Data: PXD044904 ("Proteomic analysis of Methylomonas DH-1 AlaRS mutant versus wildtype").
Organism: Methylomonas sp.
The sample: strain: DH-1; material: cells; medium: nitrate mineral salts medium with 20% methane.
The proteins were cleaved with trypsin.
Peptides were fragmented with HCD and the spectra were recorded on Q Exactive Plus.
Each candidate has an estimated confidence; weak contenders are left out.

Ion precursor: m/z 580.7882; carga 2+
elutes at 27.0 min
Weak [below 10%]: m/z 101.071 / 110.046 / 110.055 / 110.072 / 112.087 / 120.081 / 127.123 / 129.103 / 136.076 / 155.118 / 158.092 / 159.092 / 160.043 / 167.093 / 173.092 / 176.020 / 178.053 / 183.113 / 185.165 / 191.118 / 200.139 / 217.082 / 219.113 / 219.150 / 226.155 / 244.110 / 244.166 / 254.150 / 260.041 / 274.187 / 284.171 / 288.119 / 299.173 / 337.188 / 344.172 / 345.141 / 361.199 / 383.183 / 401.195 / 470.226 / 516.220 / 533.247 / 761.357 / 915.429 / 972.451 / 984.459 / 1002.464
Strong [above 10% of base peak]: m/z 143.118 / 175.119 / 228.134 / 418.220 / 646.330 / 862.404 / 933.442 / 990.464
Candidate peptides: {"(+57.02)-IGATDIDGWR": "leaning"}
Measured neutral mass: 1159.562 Da
Identified fragments:
  143.118 a1
  418.220 y3
  990.464 y9
  228.134 b2
  646.330 y5
  933.442 y8
  862.404 y7
  175.119 y1
  761.357 y6
  200.139 a2
  533.247 y4
  159.092 W immonium
  158.092 y1-NH3
  299.173 b3
  972.451 y9-H2O
  516.220 y4-NH3
  244.110 int GW
  401.195 y3-NH3
  345.141 int GATD
  361.199 y2
  344.172 y2-NH3
  915.429 y8-H2O
  173.092 int AT
  288.119 int ATD
  217.082 int TD
  112.087 R-NH3 immonium